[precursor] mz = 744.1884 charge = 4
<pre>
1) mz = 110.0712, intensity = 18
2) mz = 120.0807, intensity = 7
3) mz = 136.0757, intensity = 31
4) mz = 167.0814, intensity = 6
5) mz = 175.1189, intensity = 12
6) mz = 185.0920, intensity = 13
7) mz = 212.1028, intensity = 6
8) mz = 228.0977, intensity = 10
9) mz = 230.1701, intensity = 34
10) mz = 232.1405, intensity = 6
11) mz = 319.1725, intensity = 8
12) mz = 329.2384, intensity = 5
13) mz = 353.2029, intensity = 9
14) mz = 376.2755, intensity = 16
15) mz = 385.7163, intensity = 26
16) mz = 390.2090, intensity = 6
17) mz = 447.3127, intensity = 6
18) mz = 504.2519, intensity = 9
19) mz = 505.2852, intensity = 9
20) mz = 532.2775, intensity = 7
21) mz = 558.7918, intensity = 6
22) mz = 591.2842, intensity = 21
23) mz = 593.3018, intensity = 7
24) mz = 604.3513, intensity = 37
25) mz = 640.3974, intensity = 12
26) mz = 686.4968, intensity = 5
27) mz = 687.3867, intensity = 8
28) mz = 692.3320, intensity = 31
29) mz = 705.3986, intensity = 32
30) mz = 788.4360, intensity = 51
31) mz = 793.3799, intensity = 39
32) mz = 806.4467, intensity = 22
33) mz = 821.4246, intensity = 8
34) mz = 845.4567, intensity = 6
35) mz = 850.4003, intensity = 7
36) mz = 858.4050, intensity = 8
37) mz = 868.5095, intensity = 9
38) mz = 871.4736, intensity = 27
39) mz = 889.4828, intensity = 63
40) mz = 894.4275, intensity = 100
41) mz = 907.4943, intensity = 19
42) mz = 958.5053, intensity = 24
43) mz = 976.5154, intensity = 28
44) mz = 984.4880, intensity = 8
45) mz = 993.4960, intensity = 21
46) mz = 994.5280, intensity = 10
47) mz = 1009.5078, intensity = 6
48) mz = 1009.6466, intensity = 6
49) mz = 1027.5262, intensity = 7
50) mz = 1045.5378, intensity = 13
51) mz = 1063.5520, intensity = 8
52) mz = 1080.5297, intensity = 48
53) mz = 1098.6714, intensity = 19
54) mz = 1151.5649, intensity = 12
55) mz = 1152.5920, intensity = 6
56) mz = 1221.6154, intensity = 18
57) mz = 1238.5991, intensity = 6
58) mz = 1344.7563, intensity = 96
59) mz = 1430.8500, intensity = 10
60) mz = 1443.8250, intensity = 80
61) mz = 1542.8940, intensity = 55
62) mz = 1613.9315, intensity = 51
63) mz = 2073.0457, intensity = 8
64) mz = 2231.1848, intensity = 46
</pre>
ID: [TMT6plex]-VK[TMT6plex]PPEGYDVVAVYPNAK[TMT6plex]VELV
Reliability: fairly confident, 90%
Modifications: a TMT 6/10/11-plex tag on the N-terminus, a TMT 6/10/11-plex tag on K2 and a TMT 6/10/11-plex tag on K17
Chemical formula: C131[13C]12H228N27[15N]3O37
Theoretical neutral mass: 2972.7195 Da
Precursor mass error: +1.7 ppm
Explained intensity: 30%
Bond coverage: 8 of 20
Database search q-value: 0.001
Source protein: PDZ and LIM domain protein 4 (PDLIM4, P50479)
Protein positions: 310-330
Precursor neutral mass: 2972.724 Da
Matched peaks: y8 = 1098.6714 | b1 +[TMT6plex]-V = 329.2384 | b2 +K[TMT6plex] = 686.4968 | b5 +PPE = 1009.6466 | b8 +GYD = 1344.7563 | b9 +V = 1443.8250 | b10 +V = 1542.8940 | b11 +A = 1613.9315 | internal-PNAK[TMT6plex] = 640.3974 | internal-PNAK[TMT6plex]VE = 868.5095 | imm(Y) = 136.0757 | cleaved tag = 230.1701

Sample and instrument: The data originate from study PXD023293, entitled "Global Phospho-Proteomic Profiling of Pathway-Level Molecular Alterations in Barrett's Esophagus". Sample from Homo sapiens. Experimental condition: material: esophageal biopsy; multiplexed: Barrett's esophagus, paired adjacent normal and non-Barrett's control biopsies. The protein sample was treated with trypsin for digestion. Note that the instrument was Q Exactive HF-X. The peak lists were processed by MaxQuant, which moves fragments of known charge to their 1+ m/z.